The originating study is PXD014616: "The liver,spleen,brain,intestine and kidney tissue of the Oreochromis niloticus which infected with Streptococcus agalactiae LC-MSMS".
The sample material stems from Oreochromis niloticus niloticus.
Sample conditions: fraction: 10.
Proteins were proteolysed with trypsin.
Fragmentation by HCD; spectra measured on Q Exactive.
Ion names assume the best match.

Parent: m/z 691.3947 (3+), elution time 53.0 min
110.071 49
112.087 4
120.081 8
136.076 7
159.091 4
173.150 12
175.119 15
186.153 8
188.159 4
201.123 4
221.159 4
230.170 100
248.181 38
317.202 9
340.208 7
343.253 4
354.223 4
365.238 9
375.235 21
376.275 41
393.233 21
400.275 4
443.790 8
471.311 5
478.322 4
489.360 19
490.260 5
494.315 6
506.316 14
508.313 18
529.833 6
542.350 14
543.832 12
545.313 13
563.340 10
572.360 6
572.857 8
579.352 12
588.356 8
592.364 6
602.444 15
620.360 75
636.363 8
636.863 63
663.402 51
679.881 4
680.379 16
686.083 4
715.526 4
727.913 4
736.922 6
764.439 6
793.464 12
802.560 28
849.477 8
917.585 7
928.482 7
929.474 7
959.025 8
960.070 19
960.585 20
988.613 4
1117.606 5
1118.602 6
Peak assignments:
mz,ion
175.119,y1
375.235,y3
490.260,y4
928.482,y8
764.439,y11++
317.202,b1
545.313,b3
572.857,b6++
849.477,b11++
112.087,imm(R-NH3)
230.170,whole tag
Best candidate: [TMT6plex]-SIN[Deamidated]ELK[TMT6plex]PQVNDLSR (low, 50%)